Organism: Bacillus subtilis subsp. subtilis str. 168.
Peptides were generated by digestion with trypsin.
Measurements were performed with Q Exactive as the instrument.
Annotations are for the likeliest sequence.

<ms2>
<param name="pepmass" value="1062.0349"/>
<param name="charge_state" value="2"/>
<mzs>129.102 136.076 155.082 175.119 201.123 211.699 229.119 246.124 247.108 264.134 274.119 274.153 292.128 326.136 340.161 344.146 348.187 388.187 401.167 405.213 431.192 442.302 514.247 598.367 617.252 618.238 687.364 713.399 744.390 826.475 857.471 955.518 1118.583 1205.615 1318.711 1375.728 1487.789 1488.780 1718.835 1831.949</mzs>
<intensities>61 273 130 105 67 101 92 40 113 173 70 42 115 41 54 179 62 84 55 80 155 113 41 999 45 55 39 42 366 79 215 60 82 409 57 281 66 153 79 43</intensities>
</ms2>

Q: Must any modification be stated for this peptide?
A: Yes, list deamidation on N4.

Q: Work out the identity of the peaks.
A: y1 (175.119), y5 (598.367), y6 (713.399), y7 (826.475), y8 (955.518), y9 (1118.583), y10 (1205.615), y11 (1318.711), y12 (1375.728), y13 (1488.780), y15 (1718.835), y16 (1831.949), b2 (292.128), b3 (405.213), b2-H2O (274.119), b3-NH3 (388.187), b5-H2O (617.252), b5-NH3 (618.238), a2 (264.134), IS internal (201.123), LN(deam) internal (229.119), LN(deam)D internal (344.146), N(deam)DLG internal (401.167), immonium Y (136.076)

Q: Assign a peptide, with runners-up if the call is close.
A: QYLN(deam)DLGISYEIDPNLVR (95%)

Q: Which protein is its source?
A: Histidine--tRNA ligase (hisS, O32039), residues 241 to 258.

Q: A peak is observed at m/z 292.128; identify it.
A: Ion b2 is the peak at m/z 292.128: the first 2 residues (QY), charge 1+.

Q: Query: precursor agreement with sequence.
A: Calc. m/z 1062.0364, error -1.4 ppm.

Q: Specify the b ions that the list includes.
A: b2 and b3.